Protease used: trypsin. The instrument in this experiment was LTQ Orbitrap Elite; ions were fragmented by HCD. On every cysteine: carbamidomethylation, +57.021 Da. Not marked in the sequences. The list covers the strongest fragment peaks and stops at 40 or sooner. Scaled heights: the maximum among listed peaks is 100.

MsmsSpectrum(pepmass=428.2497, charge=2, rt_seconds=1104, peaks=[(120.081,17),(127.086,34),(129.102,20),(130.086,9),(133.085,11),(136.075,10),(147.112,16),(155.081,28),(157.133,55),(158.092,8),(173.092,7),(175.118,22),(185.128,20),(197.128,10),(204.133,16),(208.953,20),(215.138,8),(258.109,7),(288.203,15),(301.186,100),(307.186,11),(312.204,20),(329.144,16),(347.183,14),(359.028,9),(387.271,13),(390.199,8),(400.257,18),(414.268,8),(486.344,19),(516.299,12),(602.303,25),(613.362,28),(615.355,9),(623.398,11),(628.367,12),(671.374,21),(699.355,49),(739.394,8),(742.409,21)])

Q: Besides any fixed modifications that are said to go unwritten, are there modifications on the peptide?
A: The answer is no.

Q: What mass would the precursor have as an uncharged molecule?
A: Neutral mass: 854.485 Da; formula: (m/z − 1.00728) × 2.

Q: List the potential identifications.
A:
1. LAEQLPGK 0.99

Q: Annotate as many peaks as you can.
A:
* 129.102 = y1-H2O
* 130.086 = y1-NH3
* 147.112 = y1
* 157.133 = a2
* 185.128 = b2
* 204.133 = y2
* 301.186 = y3
* 329.144 = AEQ internal
* 414.268 = y4
* 671.374 = y6
* 742.409 = y7

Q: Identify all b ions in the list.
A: b2.

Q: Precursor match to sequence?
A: Theoretical m/z 428.2504; mass error -1.5 ppm.

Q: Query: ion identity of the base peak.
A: m/z 301.186 corresponds to y3, i.e. the last 3 residues (PGK), charge 1+.